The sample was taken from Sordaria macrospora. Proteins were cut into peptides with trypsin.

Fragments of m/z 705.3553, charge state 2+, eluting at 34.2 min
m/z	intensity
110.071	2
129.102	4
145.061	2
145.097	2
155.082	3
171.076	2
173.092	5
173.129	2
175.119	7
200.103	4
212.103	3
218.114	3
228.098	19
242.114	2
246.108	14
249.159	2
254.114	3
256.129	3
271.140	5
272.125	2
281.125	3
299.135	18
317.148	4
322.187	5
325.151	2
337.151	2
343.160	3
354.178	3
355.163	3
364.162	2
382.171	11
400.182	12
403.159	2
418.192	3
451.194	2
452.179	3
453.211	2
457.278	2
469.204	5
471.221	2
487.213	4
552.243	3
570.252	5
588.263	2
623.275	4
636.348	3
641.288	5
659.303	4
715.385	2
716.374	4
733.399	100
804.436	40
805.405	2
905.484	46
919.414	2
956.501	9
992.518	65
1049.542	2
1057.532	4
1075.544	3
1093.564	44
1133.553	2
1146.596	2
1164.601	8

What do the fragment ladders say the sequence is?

The precursor sits at m/z 705.3553 with charge 2+, so the neutral mass is 1408.696 Da.

The y ions, taken from the C-terminus, build up from water plus a proton (19.018):
y1 175.119: +156.101 = R
y2 322.187: +147.068 = F
y 636.348: +314.161 = a gap (could be K + W, in either order)
y 733.399: +97.051 = P
y 804.436: +71.037 = A
y 905.484: +101.048 = T
y 992.518: +87.034 = S
y 1093.564: +101.046 = T
y 1164.601: +71.037 = A
Final y -> MH+: 245.10 = a gap (could be M + N, in either order)

b ions: N-terminus first, starting mass one proton (1.007):
b2 145.061: +144.054 = a gap (could be G + S, in either order)
b3 246.108: +101.047 = T
b4 317.148: +71.040 = A
b5 418.192: +101.044 = T

Partial sequence: (144.054 Da)TATSTAP(314.161 Da)FR.

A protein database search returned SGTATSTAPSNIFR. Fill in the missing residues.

The gap of 144.054 is SG, calculated 144.053.
The gap of 314.161 is SNI, calculated 314.159.
Whole peptide: calculated 1408.695 Da, measured 1408.696.

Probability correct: 99%
Identified fragments: 145.061 [b2] | 145.097 [internal-TA-CO] | 155.082 [internal-TA-H2O] | 173.092 [internal-TA] | 175.119 [y1] | 218.114 [a3] | 228.098 [b3-H2O] | 246.108 [b3] | 256.129 [internal-APS] | 299.135 [b4-H2O] | 317.148 [b4] | 322.187 [y2] | 400.182 [b5-H2O] | 418.192 [b5] | 487.213 [b6-H2O] | 588.263 [b7-H2O] | 636.348 [y5] | 659.303 [b8-H2O] | 715.385 [y6-H2O] | 716.374 [y6-NH3] | 733.399 [y6] | 804.436 [y7] | 905.484 [y8] | 992.518 [y9] | 1075.544 [y10-H2O] | 1093.564 [y10] | 1146.596 [y11-H2O] | 1164.601 [y11]